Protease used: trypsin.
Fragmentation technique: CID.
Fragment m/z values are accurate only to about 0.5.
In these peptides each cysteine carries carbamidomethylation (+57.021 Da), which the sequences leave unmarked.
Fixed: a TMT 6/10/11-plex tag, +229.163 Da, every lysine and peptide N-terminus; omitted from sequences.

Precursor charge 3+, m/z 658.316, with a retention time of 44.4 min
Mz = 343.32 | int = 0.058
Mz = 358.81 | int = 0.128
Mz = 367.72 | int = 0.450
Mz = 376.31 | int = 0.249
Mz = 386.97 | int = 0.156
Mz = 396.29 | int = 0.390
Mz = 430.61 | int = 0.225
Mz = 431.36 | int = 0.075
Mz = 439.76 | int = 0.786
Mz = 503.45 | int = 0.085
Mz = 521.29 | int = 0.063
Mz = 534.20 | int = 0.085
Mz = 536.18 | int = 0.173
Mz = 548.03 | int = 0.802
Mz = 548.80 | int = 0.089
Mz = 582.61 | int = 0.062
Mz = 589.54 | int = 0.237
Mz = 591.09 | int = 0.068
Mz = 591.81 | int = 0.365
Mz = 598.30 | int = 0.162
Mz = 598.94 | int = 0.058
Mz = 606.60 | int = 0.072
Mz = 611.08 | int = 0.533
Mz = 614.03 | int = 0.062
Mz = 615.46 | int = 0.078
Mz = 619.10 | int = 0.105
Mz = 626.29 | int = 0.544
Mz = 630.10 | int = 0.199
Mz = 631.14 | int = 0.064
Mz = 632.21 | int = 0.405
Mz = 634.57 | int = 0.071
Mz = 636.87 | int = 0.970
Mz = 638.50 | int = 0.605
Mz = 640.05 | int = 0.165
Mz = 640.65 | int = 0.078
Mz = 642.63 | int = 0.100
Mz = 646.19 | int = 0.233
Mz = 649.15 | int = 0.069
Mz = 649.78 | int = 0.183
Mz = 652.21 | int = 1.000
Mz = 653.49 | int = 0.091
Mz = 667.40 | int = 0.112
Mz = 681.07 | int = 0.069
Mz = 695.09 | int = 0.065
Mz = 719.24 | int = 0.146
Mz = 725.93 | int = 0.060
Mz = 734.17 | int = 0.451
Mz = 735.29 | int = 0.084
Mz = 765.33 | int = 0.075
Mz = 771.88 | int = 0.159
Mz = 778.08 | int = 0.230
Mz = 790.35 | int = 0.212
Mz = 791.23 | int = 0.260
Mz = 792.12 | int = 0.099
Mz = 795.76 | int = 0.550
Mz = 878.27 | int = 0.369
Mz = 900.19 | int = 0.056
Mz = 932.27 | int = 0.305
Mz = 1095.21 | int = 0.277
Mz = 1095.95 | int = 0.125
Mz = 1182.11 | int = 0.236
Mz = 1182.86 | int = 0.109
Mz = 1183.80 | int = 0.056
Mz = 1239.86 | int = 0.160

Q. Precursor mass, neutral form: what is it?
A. By the relation M = (m/z − 1.00728) × 3, M is 1971.926 Da.

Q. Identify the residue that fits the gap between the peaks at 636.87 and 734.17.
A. The peaks are 97.30 apart, matching proline (P) with residue mass 97.05.

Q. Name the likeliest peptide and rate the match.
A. CICDPGYSGPTCK
Match probability: 99%
Other possibilities: -

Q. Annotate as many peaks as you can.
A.
y4(2+): 367.72
y1: 376.31
y5(2+): 396.29
y6-H2O(2+): 430.61
y6(2+): 439.76
y7(2+): 521.29
y2: 536.18
b7(2+): 548.03
b8-H2O(2+): 582.61
b8(2+): 591.81
y9(2+): 598.30
b9-H2O(2+): 611.08
y3-H2O: 619.10
y3: 636.87
parent-H2O(3+): 652.21
b11(2+): 719.24
y4: 734.17
y4 M+1: 735.29
b4: 778.08
b12-H2O(2+): 790.35
y5: 791.23
y6: 878.27
b6: 932.27
b7: 1095.21
b8: 1182.11